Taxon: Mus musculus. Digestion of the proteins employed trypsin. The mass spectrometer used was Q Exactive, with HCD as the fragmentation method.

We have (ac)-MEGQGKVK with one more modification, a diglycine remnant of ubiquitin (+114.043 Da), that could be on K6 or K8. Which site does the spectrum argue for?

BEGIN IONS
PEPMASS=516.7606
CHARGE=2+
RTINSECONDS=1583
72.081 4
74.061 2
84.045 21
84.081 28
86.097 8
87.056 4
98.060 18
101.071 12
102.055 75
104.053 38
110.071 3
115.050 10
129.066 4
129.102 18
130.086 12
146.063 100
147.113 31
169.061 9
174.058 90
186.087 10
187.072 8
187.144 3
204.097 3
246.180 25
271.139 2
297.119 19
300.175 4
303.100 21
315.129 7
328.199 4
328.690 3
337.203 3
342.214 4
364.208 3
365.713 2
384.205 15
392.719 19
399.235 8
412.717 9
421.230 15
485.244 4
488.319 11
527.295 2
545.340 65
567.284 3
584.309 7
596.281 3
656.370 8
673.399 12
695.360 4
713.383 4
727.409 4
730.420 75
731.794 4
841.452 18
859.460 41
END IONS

When tested against y1 at 147.113 and y2 at 246.180, the placement at K6 holds and the placement at K8 does not. The peptide is (ac)-MEGQGK(gg)VK; the site is K6.

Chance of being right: 99%
Interpreted peaks: imm. V at 72.081, imm. E-H2O at 84.045, imm. K-NH3 at 84.081, imm. Q at 101.071, imm. E at 102.055, imm. M at 104.053, y1-H2O at 129.102, y1-NH3 at 130.086, a1 at 146.063, y1 at 147.113, int(EG-H2O) at 169.061, b1 at 174.058, int(GQ) at 186.087, int(EG) at 187.072, y2 at 246.180, int(EGQ-H2O) at 297.119, b2 at 303.100, int(EGQ) at 315.129, y5-NH3++ at 328.690, y5++ at 337.203, int(K(gg)V) at 342.214, y6++ at 365.713, int(GK(gg)V) at 399.235, y7-H2O++ at 421.230, int(GQGK(gg)) at 485.244, y3 at 488.319, int(QGK(gg)V) at 527.295, y4 at 545.340, y5-NH3 at 656.370, y5 at 673.399, y6 at 730.420, y7-H2O at 841.452, y7 at 859.460